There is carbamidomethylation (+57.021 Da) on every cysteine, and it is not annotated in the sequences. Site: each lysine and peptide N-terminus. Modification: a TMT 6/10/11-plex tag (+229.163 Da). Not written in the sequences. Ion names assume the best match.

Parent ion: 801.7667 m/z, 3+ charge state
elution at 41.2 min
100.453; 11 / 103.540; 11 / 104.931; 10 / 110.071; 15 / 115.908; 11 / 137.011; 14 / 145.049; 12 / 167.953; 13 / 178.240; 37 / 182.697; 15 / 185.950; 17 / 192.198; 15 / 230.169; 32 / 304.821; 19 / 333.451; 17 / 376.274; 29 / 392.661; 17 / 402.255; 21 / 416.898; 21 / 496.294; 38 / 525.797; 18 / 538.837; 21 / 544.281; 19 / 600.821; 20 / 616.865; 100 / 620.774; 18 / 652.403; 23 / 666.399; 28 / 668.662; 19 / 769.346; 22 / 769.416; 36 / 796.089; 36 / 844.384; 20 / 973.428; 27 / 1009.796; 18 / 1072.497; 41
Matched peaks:
- 544.28: y5
- 844.38: y8 +NGE
- 973.43: y9 +E
- 1072.50: y10 +V
- 402.26: b3(2+) +TKD
- 496.29: b5(2+) +ST
- 616.87: b7(2+) +IQ
- 666.40: b8(2+) +V
- 796.09: parent-NH3(3+)
- 230.17: cleaved tag
Proposed peptides:
1. TKDSTIQVVENGESPQGR (very likely, 90%)
Modified residues: only the fixed ones | Formula: C95[13C]8H173N27[15N]2O36 | Calculated mass: 2402.2807 Da | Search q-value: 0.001 | From protein: Uromodulin (UMOD, A0ABI7Z939) | Order taken from the database: T1-D3, S4-T5, I6-Q7, N11-E13, S14-R18

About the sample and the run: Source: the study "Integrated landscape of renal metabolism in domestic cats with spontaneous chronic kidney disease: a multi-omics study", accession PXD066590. The sample under study is from Felis catus. Conditions of this sample: material: kidney cortex. Digestion: trypsin. The peptides were measured on Orbitrap Fusion Lumos.